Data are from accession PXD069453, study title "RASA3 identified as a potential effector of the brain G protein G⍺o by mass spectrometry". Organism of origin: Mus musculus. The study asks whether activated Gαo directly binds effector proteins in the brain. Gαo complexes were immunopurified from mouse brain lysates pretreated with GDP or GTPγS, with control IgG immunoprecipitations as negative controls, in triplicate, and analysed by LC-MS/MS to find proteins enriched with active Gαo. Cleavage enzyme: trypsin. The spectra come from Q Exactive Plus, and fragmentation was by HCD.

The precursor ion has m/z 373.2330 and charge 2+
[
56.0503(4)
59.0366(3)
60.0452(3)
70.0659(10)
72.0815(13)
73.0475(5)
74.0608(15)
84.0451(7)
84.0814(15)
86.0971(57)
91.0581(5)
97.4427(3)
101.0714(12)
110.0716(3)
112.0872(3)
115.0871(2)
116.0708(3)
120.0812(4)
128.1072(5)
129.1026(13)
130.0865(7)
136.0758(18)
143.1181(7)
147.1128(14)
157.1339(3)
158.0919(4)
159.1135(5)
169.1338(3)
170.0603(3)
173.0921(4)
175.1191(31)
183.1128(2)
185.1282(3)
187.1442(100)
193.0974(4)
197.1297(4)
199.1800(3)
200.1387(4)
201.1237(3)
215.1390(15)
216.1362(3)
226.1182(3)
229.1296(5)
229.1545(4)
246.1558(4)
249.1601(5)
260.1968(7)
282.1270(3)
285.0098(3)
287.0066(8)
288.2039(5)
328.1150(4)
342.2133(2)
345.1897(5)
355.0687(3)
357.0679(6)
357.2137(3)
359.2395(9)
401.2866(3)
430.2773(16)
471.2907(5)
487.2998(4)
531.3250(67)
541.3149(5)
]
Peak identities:
187.14 → a2
531.33 → y5
86.10 → immonium L/I
175.12 → y1
430.28 → y4
215.14 → b2
74.06 → a1
359.24 → y3
229.13 → y2-NH3
246.16 → y2
173.09 → int(TA)
197.13 → b2-H2O
158.09 → y1-NH3
185.13 → int(AI)
112.09 → immonium R-NH3
157.13 → int(AI-CO)
357.21 → int(TAIA)
342.21 → y3-NH3
ID: TLTAIAR
Reliability: 98%
Modifications: none
Chemical formula: C32H60N10O10
Monoisotopic mass: 744.4494 Da
Cleavages seen: 5 of 6
Order not fixed by the main ion series: T1-L2